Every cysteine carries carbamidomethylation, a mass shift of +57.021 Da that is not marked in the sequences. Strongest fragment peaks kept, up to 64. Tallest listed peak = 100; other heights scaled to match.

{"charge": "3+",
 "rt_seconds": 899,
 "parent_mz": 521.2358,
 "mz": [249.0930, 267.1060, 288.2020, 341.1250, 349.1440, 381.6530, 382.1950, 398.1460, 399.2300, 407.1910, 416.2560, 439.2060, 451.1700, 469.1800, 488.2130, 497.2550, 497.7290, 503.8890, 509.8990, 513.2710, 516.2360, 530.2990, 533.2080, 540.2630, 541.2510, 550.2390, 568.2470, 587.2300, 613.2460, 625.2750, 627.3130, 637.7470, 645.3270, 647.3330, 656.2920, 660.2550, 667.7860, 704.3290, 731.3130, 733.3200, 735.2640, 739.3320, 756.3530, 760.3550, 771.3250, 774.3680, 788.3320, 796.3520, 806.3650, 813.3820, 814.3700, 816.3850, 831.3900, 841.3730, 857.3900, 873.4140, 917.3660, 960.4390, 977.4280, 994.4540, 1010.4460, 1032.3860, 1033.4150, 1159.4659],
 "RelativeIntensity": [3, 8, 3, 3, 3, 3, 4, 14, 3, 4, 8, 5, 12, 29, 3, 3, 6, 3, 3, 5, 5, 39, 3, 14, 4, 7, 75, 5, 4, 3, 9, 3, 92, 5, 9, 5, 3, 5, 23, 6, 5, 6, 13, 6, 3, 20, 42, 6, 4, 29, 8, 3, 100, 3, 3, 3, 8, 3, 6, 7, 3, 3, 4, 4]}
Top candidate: EHMAVYGEDNQLR
Match confidence: very high, 99%
Mods: none
Calculated mass: 1560.6991 Da
Precursor mass error: -8.6 ppm
Bonds covered: 10 of 12
Neutral mass: 1560.686 Da
Order not shown by the fragments: E1-H2, L12-R13
Peak labels:
249.0930: b2-H2O
267.1060: b2
288.2020: y2
398.1460: b3
399.2300: y3-NH3
407.1910: y7-H2O++
416.2560: y3
439.2060: HMAV internal
451.1700: b4-H2O
469.1800: b4
497.7290: y8++
513.2710: y4-NH3
530.2990: y4
550.2390: b5-H2O
568.2470: b5
627.3130: y5-H2O
637.7470: b11++
645.3270: y5
731.3130: b6
756.3530: y6-H2O
774.3680: y6
788.3320: b7
813.3820: y7-H2O
814.3700: y7-NH3
831.3900: y7
917.3660: b8
977.4280: y8-NH3
994.4540: y8
1032.3860: b9

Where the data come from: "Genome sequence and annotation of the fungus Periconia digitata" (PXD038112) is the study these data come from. The sample material stems from Periconia digitata. Conditions of this sample: strain: Y3 (CNCM I-4278); material: mycelium. Proteins were cut into peptides with trypsin. Instrument: timsTOF Pro.